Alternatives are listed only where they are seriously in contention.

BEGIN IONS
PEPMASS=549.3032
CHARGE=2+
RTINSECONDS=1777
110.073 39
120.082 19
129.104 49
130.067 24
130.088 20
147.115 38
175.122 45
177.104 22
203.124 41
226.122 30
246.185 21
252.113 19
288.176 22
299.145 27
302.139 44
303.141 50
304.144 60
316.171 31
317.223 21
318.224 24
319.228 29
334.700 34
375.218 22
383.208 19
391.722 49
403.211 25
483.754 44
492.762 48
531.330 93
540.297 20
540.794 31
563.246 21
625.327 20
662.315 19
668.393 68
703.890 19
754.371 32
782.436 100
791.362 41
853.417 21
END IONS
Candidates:
1. LW(ox)NHGSVIR	0.90
PTMs: oxidation on W2 | Theoretical neutral mass: 1096.5778 Da | Error: +12.8 ppm | Explained intensity: 47% | Bond coverage: 5 of 8 | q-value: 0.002 | Organism: Leuconostoc gelidum | Precursor neutral mass: 1096.592 Da
Labelled peaks: {"y7": 782.44, "y5": 531.33, "y6": 668.39, "y7++": 391.72, "y8++": 492.76, "y1": 175.12, "y8-H2O++": 483.75, "immonium H": 110.07, "y6++": 334.70, "precursor-NH3++": 540.79, "b2": 316.17, "a2": 288.18, "precursor-H2O++": 540.30, "y7-NH3++": 383.21, "internal NH": 252.11}

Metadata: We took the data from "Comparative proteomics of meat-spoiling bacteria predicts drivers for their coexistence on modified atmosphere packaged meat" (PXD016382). Recorded for this sample: material: bacterial cells; medium: meat simulation medium; time: exponential growth phase. The protease here was trypsin. Tandem mass spectra were obtained on Q Exactive HF-X by means of HCD fragmentation.